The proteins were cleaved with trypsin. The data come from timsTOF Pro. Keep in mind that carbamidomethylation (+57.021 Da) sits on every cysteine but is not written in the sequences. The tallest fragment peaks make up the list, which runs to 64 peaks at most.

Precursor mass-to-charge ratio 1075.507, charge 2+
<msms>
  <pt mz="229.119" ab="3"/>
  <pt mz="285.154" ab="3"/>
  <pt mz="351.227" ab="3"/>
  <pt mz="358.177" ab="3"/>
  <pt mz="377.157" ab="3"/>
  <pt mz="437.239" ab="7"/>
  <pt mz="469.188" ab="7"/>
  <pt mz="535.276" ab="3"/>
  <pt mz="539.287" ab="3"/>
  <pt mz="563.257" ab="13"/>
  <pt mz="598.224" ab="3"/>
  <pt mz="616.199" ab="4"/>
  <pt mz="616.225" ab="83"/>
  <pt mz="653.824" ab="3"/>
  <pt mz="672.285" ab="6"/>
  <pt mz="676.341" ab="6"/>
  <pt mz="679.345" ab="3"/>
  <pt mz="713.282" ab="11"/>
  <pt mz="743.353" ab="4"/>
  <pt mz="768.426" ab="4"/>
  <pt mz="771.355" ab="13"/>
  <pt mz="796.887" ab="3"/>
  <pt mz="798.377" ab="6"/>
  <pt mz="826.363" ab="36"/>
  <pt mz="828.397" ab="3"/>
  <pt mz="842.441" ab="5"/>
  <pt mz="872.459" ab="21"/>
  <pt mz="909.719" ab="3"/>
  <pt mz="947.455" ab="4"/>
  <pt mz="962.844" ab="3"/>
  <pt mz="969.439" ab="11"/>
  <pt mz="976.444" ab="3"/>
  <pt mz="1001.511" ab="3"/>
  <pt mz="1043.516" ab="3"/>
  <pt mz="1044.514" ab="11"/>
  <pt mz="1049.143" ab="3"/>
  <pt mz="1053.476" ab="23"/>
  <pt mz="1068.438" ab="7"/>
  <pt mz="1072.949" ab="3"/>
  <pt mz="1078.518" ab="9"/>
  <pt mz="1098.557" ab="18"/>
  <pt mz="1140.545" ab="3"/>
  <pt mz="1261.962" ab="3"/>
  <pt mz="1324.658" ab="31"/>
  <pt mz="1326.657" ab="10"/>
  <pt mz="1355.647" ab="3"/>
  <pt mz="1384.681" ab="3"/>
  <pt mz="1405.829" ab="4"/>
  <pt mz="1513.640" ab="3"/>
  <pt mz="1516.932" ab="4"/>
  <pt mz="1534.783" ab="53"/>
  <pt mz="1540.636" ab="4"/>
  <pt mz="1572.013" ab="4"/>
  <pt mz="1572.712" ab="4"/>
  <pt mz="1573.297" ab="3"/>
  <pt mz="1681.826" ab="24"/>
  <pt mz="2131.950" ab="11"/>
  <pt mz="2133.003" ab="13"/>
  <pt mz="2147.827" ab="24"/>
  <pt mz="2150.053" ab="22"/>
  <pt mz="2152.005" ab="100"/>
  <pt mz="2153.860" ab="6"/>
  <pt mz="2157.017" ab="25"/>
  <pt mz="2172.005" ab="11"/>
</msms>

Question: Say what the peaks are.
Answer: {"563.257": "y4", "676.341": "y5", "872.459": "y7", "1001.511": "y8", "1098.557": "y9", "1324.658": "y11", "1534.783": "y13", "1681.826": "y14", "469.188": "b4", "616.225": "b5", "713.282": "b6", "826.363": "b7", "653.824": "y11-H2O 2+", "598.224": "b5-H2O", "229.119": "int(EV)", "358.177": "int(M[+15.9949]PL)", "437.239": "int(PLPE)"}

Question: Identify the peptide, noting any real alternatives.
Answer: [-17.0265]-QEEVM[+15.9949]PLPEPEPVIECVR
Certainty: 99%
Not ruled out: nothing close

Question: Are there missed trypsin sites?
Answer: Count: 0.

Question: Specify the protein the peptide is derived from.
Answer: SMB domain-containing protein (enpp2l, A0A8K9VCG4, Oncorhynchus mykiss), residues 673 to 690 (not unique: other genes encoding it, 2).

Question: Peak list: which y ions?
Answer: y4, y5, y7, y8, y9, y11, y13 and y14.